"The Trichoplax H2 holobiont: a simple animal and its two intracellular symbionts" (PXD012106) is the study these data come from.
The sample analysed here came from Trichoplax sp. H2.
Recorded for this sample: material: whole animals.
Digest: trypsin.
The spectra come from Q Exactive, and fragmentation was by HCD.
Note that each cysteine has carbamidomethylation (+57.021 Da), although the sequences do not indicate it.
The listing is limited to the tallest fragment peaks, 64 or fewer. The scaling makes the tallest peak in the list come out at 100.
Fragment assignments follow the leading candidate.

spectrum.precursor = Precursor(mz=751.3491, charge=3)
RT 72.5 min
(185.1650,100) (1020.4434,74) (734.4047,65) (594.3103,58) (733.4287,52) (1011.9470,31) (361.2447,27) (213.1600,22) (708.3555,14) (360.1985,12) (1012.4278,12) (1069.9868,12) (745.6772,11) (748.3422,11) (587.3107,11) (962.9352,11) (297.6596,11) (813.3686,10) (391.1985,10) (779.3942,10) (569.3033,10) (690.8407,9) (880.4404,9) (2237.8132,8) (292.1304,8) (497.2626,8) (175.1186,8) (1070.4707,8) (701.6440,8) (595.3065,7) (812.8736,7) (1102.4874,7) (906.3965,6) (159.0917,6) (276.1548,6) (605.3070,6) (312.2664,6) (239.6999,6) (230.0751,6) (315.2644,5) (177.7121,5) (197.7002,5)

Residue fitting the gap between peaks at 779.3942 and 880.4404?
The separation is 101.0462, consistent with threonine (T) at residue mass 101.0477.

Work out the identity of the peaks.
175.1186: y1+; 360.1985: y3+; 497.2626: y4+; 594.3103: y5+; 297.6596: y5++; 708.3555: y6+; 779.3942: y7+; 880.4404: y8+; 690.8407: y12++; 748.3422: y13++; 812.8736: y14++; 962.9352: y16++; 1020.4434: y17++; 1069.9868: y18++; 213.1600: b2+; 1011.9470: y17-NH3++; 185.1650: a2+; 745.6772: prec-NH3+++; 159.0917: immonium W; 813.3686: y14++ iso1

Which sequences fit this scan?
{"IVDNWEDNEKETANPHGQR": 0.99}

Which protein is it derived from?
Uncharacterized protein (TRIADDRAFT_23113, B3RSZ3, Trichoplax adhaerens), residues 430 to 448.

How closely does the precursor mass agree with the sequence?
m/z calculated: 751.3491. Resulting error: 0.0 ppm.